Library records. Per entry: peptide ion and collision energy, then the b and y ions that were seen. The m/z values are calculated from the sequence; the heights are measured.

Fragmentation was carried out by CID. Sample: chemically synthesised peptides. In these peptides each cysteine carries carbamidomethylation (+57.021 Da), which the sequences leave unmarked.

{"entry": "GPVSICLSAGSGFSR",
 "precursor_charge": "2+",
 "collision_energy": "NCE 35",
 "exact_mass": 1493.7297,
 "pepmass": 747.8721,
 "mass": [254.150, 262.151, 341.182, 384.685, 409.219, 454.266, 466.241, 521.243, 553.273, 577.785, 610.294, 614.297, 621.301, 670.835, 681.331, 719.361, 727.381, 768.363, 814.413, 881.448, 885.450, 942.471, 1029.503, 1041.478, 1086.525, 1154.562, 1233.593, 1241.594, 1320.625, 1340.663],
 "intensity": [4, 4, 5, 1, 5, 9, 18, 5, 20, 5, 61, 8, 6, 8, 51, 28, 23, 66, 9, 35, 22, 6, 9, 100, 3, 20, 8, 37, 4, 4],
 "label": ["b3", "y2", "b4", "y8 2+", "y3", "b5", "y4", "y10 2+", "y5", "y11 2+", "y6", "b6", "y12 2+", "y13 2+", "y7", "y14 2+", "b7", "y8", "b8", "y9", "b9", "b10", "b11", "y10", "b12", "y11", "b13", "y12", "b14", "y13"]}

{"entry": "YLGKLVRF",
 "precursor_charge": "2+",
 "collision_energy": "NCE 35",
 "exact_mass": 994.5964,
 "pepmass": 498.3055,
 "mass": [166.086, 277.155, 322.187, 331.721, 334.176, 360.232, 415.766, 416.774, 421.256, 462.271, 534.340, 575.355, 662.435, 674.424, 719.456, 830.525, 832.540],
 "intensity": [5, 16, 8, 3, 4, 39, 26, 30, 20, 6, 48, 7, 9, 5, 100, 7, 3],
 "label": ["y1", "b2", "y2", "y5 2+", "b3", "y6 2+", "b7 2+", "y7 2+", "y3", "b4", "y4", "b5", "y5", "b6", "y6", "b7", "y7"]}

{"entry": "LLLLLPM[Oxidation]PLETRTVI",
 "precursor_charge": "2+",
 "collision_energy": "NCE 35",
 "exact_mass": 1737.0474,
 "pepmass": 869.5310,
 "mass": [340.259, 453.344, 538.294, 566.428, 586.821, 589.367, 643.363, 699.905, 703.926, 718.409, 754.449, 756.447, 803.984, 810.516, 812.989, 831.493, 928.546, 1075.582, 1149.695, 1172.634, 1250.743, 1285.718, 1398.802],
 "intensity": [14, 18, 13, 25, 12, 6, 5, 6, 2, 5, 6, 15, 35, 5, 5, 6, 9, 1, 5, 100, 1, 11, 2],
 "label": ["b3", "b4", "y9 2+", "b5", "y10 2+", "y5", "y11 2+", "y12 2+", "b12 2+", "y6", "b13 2+", "y13 2+", "b14 2+", "b7", "y14 2+", "y7", "y8", "y9", "b10", "y10", "b11", "y11", "y12"]}

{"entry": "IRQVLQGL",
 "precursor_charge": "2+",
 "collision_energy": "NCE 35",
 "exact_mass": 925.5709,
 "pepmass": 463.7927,
 "mass": [132.102, 189.123, 270.192, 305.705, 317.182, 369.735, 398.251, 407.251, 430.266, 497.319, 529.334, 610.404, 657.393, 738.462, 795.484, 813.494],
 "intensity": [2, 42, 7, 2, 34, 27, 36, 4, 27, 42, 2, 81, 7, 100, 15, 4],
 "label": ["y1", "y2", "b2", "b5 2+", "y3", "b6 2+", "b3", "y7 2+", "y4", "b4", "y5", "b5", "y6", "b6", "b7", "y7"]}